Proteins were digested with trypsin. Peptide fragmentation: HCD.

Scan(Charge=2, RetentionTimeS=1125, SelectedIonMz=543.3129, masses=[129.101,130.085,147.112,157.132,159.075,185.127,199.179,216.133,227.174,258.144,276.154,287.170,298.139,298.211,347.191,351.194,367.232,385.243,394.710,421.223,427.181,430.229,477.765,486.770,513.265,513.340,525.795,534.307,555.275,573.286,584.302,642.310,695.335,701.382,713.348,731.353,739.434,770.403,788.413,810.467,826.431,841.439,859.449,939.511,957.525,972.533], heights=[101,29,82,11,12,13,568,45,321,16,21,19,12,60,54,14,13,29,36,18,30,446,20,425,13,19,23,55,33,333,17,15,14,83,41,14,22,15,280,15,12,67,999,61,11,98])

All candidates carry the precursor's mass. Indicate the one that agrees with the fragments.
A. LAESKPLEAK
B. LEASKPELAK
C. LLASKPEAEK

Option C. The number of matched b and y ions is 7 for A, 4 for B and 19 for C.

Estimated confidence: very strong, 99%
Identified fragments: {"y1": 147.112, "y2": 276.154, "y3": 347.191, "y5": 573.286, "y6": 701.382, "y6++": 351.194, "y7": 788.413, "y7++": 394.710, "y8": 859.449, "y8++": 430.229, "y9": 972.533, "y9++": 486.770, "b2": 227.174, "b3": 298.211, "b4": 385.243, "b5": 513.340, "b7": 739.434, "b8": 810.467, "b9": 939.511, "y1-H2O": 129.101, "y1-NH3": 130.085, "y2-H2O": 258.144, "y5-H2O": 555.275, "y7-H2O": 770.403, "y8-H2O": 841.439, "y8-H2O++": 421.223, "y9-H2O++": 477.765, "b4-H2O": 367.232, "a2": 199.179, "p-H2O++": 534.307, "internal LA-CO": 157.132, "internal AS": 159.075, "internal LA": 185.127, "internal SK": 216.133, "internal ASK": 287.170, "internal PEA": 298.139, "internal PEAE": 427.181}